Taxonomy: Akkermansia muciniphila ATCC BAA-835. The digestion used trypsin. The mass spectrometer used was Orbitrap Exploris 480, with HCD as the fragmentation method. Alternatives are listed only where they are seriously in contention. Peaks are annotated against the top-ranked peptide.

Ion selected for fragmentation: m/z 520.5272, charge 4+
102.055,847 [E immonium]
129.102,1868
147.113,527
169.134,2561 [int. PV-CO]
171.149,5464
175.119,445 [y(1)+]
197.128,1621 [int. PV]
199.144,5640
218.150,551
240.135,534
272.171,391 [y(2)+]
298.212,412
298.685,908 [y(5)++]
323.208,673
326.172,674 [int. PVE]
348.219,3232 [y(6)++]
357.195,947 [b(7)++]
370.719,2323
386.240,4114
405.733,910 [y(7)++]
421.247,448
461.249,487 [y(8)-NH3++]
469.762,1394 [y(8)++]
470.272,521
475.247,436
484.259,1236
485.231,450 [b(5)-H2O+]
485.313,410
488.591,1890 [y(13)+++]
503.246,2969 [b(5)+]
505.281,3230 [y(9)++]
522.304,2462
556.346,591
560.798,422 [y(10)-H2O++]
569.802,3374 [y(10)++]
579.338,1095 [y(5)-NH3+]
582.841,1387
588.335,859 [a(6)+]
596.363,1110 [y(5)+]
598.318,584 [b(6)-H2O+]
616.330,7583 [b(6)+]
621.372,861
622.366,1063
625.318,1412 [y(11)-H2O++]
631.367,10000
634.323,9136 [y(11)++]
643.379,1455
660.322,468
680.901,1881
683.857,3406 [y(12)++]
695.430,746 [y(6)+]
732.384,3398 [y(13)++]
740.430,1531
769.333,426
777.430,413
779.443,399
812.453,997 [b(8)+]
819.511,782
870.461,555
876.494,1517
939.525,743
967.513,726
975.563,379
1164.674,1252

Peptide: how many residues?
Residue count: 19.

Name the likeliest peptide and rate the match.
KSSAEIPVEEAQDVPARPR (secure, 99%)
Looks chimeric with: VVVPPKGAAPSAVPAAK (3+), giving 147.113 y(1)+, 199.144 b(2)+, 218.150 y(2)+, 298.212 b(3)+, 386.240 y(4)+, 556.346 y(6)+, 643.379 y(7)+, 740.430 y(8)+, 819.511 b(9)+, 939.525 y(11)+, 1164.674 y(13)+